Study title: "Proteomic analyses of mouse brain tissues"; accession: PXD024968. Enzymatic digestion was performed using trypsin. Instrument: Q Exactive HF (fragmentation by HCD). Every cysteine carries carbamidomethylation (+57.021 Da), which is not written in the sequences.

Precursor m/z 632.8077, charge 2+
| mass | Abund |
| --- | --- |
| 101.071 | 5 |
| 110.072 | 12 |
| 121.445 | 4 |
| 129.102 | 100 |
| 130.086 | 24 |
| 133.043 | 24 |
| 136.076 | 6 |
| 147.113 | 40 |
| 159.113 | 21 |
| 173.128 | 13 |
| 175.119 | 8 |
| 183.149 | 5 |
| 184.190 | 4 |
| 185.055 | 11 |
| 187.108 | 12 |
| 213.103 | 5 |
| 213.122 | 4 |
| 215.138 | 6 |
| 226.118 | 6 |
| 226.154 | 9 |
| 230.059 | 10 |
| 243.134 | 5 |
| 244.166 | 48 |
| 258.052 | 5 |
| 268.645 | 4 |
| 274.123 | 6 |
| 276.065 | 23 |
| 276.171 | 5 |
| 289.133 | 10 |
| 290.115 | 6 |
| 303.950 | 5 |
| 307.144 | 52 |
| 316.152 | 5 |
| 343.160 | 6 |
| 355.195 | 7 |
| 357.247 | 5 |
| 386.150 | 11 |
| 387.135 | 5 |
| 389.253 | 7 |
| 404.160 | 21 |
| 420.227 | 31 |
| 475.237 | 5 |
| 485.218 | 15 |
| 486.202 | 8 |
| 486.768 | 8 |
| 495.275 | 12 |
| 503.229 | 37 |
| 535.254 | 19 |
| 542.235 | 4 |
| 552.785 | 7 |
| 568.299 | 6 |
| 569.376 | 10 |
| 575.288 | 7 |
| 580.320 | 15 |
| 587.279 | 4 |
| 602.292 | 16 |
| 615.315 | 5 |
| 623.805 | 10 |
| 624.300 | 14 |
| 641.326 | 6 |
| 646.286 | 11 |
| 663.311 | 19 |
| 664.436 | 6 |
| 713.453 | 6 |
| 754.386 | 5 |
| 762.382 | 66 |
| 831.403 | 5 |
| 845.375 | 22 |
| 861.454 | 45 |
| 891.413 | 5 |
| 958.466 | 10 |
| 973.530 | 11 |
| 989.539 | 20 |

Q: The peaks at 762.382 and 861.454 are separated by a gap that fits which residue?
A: Here the gap is 99.072, a match for valine (V) with its residue mass of 99.068.

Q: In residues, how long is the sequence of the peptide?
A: Peptide length = 10 residues.

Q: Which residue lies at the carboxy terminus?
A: Lysine (K).

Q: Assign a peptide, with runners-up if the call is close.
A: CDKVVQDLCK
Confidence: almost certain, 99%

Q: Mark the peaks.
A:
- 129.102: y1-18
- 762.382: y6
- 307.144: y2
- 861.454: y7
- 147.113: y1
- 503.229: b4
- 420.227: y3
- 130.086: y1-17
- 133.043: a1
- 276.065: b2
- 845.375: b7
- 404.160: b3
- 989.539: y8
- 663.311: y5
- 535.254: y4
- 602.292: b5
- 485.218: b4-18
- 624.300: parent-17^2
- 495.275: y8^2
- 646.286: y5-17
- 386.150: b3-18
- 623.805: parent-18^2
- 958.466: b8
- 289.133: y2-18
- 486.202: b4-17
- 486.768: y8-17^2
- 552.785: y9^2
- 274.123: int LC
- 343.160: int VQD
- 290.115: y2-17
- 387.135: b3-17
- 258.052: b2-18
- 101.071: immonium Q

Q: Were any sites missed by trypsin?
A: Yes, 1: after K3.

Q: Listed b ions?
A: b2, b3, b4, b5, b7 and b8.

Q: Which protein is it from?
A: Electron transfer flavoprotein subunit alpha, mitochondrial (Etfa, Q99LC5), residues 60 to 69.